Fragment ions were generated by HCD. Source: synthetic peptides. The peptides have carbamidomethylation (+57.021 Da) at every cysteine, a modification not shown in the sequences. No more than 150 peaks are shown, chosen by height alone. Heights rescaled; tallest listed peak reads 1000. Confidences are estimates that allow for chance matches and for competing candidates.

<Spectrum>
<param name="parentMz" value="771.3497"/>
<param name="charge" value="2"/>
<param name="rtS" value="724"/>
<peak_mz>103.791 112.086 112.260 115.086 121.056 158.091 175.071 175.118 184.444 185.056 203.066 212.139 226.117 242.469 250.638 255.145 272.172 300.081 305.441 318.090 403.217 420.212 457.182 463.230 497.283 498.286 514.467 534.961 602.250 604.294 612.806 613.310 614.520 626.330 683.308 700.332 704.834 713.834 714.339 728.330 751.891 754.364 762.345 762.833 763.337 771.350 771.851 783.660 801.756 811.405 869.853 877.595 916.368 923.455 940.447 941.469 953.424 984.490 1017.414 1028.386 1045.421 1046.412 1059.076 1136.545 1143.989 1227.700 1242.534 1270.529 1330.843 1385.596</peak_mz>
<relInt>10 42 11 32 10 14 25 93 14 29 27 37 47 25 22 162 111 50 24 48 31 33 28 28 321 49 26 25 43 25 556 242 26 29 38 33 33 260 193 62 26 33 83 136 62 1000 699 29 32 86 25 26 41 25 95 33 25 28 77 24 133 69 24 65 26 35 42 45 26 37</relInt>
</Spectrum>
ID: DSDAGREGQEPQPR
Confidence: firm
Modifications: none
Chemical formula: C60H96N22O26
Matched intensity: 82%
Observed mass: 1540.685 Da
Order taken from the database: A4-R6, G8-Q9, P11-Q12
Assigned peaks: 175.118 -> y1+ | 272.172 -> y2+ | 497.283 -> y4+ | 626.330 -> y5+ | 811.405 -> y7+ | 940.447 -> y8+ | 612.806 -> y11++ | 713.834 -> y13++ | 203.066 -> b2+ | 318.090 -> b3+ | 602.250 -> b6+ | 916.368 -> b9+ | 1045.421 -> b10+ | 1270.529 -> b12+ | 158.091 -> y1-NH3+ | 255.145 -> y2-NH3+ | 1136.545 -> y10-NH3+ | 604.294 -> y11-NH3++ | 704.834 -> y13-H2O++ | 185.056 -> b2-H2O+ | 300.081 -> b3-H2O+ | 1028.386 -> b10-NH3+ | 175.071 -> a2+ | 1242.534 -> a12+ | 762.345 -> precursor-H2O++ | 762.833 -> precursor-NH3++ | 771.350 -> precursor++ | 226.117 -> int(PQ) | 112.086 -> Imm-R-NH3 | 498.286 -> y4+ isotope | 613.310 -> y11++ isotope | 714.339 -> y13++ isotope | 763.337 -> precursor-NH3++ isotope | 771.851 -> precursor++ isotope